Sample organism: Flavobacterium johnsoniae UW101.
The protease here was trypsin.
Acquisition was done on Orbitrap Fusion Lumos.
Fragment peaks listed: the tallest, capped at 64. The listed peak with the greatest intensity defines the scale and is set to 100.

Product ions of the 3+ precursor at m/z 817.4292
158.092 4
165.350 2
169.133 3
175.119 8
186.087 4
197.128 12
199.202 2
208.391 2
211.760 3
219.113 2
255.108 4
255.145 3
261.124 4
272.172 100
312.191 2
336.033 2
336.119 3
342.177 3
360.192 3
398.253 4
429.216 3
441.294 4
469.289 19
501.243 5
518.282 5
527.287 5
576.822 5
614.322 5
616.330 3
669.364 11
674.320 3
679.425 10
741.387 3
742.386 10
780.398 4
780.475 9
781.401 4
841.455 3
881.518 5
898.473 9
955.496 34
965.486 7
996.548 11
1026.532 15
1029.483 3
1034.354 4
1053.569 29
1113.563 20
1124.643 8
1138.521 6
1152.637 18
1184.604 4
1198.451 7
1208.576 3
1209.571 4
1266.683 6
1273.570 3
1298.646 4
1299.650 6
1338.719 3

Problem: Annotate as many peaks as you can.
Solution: 175.119 -> y1 +R, 272.172 -> y2 +P, 501.243 -> y4 +ND, 614.322 -> y5 +I, 742.386 -> y6 +Q, 841.455 -> y7 +V, 898.473 -> y8 +G, 955.496 -> y9 +G, 1026.532 -> y10 +A, 1113.563 -> y11 +S, 1184.604 -> y12 +A, 1298.646 -> y13 +N, 398.253 -> b4, 469.289 -> b5 +A, 679.425 -> b7 +PL, 780.475 -> b8 +T, 881.518 -> b9 +T, 996.548 -> b10 +D, 1053.569 -> b11 +G, 527.287 -> b11++, 1152.637 -> b12 +V, 576.822 -> b12++, 1266.683 -> b13 +N, 669.364 -> b14++ +A, 158.092 -> y1-NH3, 255.145 -> y2-NH3, 518.282 -> b11-H2O++, 441.294 -> a5, 1124.643 -> a12, 186.087 -> internal NA, 312.191 -> internal PLT, 342.177 -> internal GVNA

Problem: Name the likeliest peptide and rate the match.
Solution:
1. RAGIAPLTTDGVNASAGGVQINDPR 99%